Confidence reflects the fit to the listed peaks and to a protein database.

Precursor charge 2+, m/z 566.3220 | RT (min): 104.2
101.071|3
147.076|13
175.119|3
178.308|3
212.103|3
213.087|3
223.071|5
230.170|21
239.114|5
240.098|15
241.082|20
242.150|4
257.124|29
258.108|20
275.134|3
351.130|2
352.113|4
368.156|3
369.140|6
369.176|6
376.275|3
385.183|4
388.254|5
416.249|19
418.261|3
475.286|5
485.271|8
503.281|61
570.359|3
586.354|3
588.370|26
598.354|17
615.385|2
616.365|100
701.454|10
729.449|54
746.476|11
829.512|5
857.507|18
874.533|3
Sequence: [TMT6plex]-WSLLQQQ (99%)
Calculated mass: 1130.6287 Da
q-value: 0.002
Source protein: Keratin, type II cytoskeletal 8 (Krt8, P11679)
Location: 129-135
Protein's organism: Mus musculus
Specificity: one end was not made by the enzyme
Order not shown by the fragments: none
Fragment assignments: y1 (147.076) | y2 (275.134) | b1 (416.249) | b2 (503.281) | b3 (616.365) | b4 (729.449) | b5 (857.507) | y2-H2O (257.124) | y2-NH3 (258.108) | y3-H2O (385.183) | b2-H2O (485.271) | b3-H2O (598.354) | a1 (388.254) | a2 (475.286) | a3 (588.370) | a4 (701.454) | a5 (829.512) | internal-LQ (242.150) | Imm-Q (101.071) | whole tag (230.170)

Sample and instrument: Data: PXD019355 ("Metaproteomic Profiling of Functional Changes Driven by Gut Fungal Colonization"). The sample was sourced from Mus musculus. Sample details: material: jejunal tissue. Digestion protease: trypsin. MS instrument: Orbitrap Fusion Lumos | fragmentation: HCD.